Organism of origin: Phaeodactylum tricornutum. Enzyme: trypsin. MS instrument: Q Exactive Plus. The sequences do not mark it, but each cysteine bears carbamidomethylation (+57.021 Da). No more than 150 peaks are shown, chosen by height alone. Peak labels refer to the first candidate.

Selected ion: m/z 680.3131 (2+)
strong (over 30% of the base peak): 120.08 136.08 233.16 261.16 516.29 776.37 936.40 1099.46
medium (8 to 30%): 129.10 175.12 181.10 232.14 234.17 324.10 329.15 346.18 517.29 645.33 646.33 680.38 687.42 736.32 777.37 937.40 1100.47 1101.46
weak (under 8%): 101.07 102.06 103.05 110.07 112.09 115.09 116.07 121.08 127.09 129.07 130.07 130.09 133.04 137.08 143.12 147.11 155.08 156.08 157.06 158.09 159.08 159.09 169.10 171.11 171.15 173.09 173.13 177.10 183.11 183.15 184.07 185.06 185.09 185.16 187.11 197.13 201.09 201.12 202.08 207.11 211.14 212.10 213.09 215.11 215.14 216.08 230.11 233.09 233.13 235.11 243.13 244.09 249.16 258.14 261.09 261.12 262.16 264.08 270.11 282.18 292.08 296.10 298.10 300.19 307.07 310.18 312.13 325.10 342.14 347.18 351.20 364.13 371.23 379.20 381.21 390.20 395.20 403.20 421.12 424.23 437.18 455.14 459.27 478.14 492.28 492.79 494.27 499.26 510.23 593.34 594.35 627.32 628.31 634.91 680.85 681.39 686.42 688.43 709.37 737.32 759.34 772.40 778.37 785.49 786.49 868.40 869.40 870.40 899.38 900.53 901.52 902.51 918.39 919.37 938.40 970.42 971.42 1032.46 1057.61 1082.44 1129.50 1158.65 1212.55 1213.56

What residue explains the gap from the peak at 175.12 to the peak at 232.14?
The interval measures 57.02 and matches glycine (G), residue mass 57.02.

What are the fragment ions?
imm(E): 102.06
imm(R-NH3): 112.09
imm(F): 120.08
imm(F) M+1: 121.08
imm(Y): 136.08
imm(Y) M+1: 137.08
y1-NH3: 158.09
int(EA-CO): 173.09
y1: 175.12
int(EA): 201.09
int(AY-CO): 207.11
y2-NH3: 215.11
int(LE-CO): 215.14
y2: 232.14
a2: 233.16
a2 M+1: 234.17
int(AY): 235.11
int(LE): 243.13
int(YP): 261.12
b2: 261.16
b2 M+1: 262.16
y3-H2O: 329.15
b3: 390.20
y4: 510.23
y6: 736.32
y6 M+1: 737.32
y7: 899.38
y8: 970.42
y8 M+1: 971.42
y9-NH3: 1082.44
y9: 1099.46
y9 M+1: 1100.47
y9 M+2: 1101.46
y10: 1212.55
y10 M+1: 1213.56

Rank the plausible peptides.
FLEAYPEYDGR - 99%

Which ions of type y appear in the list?
y1, y2, y4, y6, y7, y8, y9 and y10.

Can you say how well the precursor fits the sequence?
The m/z should be 680.3144 in theory, so the error is -1.9 ppm.

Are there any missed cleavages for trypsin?
Missed cleavages: none.